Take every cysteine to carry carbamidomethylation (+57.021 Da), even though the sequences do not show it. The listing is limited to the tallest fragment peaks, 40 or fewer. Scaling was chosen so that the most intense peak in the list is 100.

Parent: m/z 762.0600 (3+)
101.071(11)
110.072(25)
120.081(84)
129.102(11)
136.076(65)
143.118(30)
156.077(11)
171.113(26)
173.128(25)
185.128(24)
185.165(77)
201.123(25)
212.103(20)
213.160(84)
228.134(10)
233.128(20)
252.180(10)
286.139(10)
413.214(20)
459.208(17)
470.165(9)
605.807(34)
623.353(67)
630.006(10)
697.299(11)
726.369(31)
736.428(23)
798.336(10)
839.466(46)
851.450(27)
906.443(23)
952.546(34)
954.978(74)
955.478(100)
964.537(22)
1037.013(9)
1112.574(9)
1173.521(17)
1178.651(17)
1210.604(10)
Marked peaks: [(413.214, "y_3 +HEK"), (623.353, "y_5 +PL"), (736.428, "y_6 +I"), (851.450, "y_7 +D"), (964.537, "y_8 +L"), (906.443, "y_15++"), (954.978, "y_16++ +P"), (213.160, "b_2 +IV"), (129.102, "y_1-H2O"), (185.165, "a_2"), (228.134, "VQ internal"), (470.165, "PPCD internal"), (101.071, "imm. Q"), (110.072, "imm. H"), (120.081, "imm. F"), (136.076, "imm. Y"), (955.478, "y_16++ isotope")]
Sequences that fit:
- IVYPPCDVQTFLDIPLHEK (confidence 0.90)
Modified residues: only the fixed ones
Molecular formula: C106H162N24O30S
Calculated mass: 2283.1609 Da
Cleavages seen: 8 of 18

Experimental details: Biological source: Homo sapiens. Sample details: material: formalin-fixed paraffin-embedded tumor tissue; clinical group: diffuse large B-cell lymphoma; mixed: patient tumor and super-SILAC cell line standard; extract: tryptic peptides, strong anion exchange fractionation. MS2 fragmentation method: HCD.